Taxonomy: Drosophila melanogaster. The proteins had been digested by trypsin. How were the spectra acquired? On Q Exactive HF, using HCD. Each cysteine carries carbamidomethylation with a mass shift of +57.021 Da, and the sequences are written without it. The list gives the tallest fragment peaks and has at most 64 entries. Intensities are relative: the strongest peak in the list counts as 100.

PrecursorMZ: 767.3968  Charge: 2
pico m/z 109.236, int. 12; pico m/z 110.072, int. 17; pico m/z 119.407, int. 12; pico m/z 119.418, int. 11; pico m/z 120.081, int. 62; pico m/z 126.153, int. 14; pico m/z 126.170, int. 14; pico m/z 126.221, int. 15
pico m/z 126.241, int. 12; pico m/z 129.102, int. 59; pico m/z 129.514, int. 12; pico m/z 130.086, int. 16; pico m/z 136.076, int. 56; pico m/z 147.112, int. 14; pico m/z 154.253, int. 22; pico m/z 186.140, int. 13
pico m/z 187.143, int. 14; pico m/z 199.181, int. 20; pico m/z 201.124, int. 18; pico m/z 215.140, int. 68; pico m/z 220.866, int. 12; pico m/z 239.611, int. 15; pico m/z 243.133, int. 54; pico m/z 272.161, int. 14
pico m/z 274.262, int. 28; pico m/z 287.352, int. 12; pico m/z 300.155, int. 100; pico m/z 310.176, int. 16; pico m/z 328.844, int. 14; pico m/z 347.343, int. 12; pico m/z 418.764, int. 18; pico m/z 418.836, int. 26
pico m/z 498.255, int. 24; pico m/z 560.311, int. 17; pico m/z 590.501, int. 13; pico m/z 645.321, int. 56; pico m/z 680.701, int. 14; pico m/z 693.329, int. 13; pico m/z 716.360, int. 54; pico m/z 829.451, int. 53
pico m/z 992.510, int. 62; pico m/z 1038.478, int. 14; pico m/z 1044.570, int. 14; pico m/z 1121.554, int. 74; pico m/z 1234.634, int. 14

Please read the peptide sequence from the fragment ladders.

The 2+ precursor at m/z 767.3968 corresponds to a neutral mass of 1532.779 Da.

The y ladder begins at 19.018 (water plus a proton) and is read from the C-terminus:
y1 147.112: +128.094 = K
y2 310.176: +163.064 = Y
y4 498.255: +188.079 = a gap that may be G + M, or S + T (this step gives no order)
y5 645.321: +147.066 = F
y6 716.360: +71.039 = A
y7 829.451: +113.091 = L/I
y8 992.510: +163.059 = Y
y9 1121.554: +129.044 = E
y10 1234.634: +113.080 = L/I
From the final y ion to the whole peptide (MH+): 299.15 = a gap that may be L/I + W (this step gives no order)

Result: [gap 299.15]LEYLAF[gap 188.079]YK, incomplete where a mass is shown. Any L could be I.

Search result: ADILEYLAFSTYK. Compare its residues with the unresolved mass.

- ADI: calculated 299.148, observed 299.15
- ST: calculated 188.080, observed 188.079
The peptide's calculated mass is 1532.776 Da.

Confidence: 0.99
Fragment ions:
b3: 300.155
y9: 1121.554
int LE-CO: 215.140
y8: 992.510
immonium F: 120.081
y1-H2O: 129.102
y5: 645.321
immonium Y: 136.076
int LE: 243.133
y6: 716.360
y7: 829.451
y4: 498.255
y1-NH3: 130.086
y2: 310.176
a3: 272.161
y1: 147.112
y10: 1234.634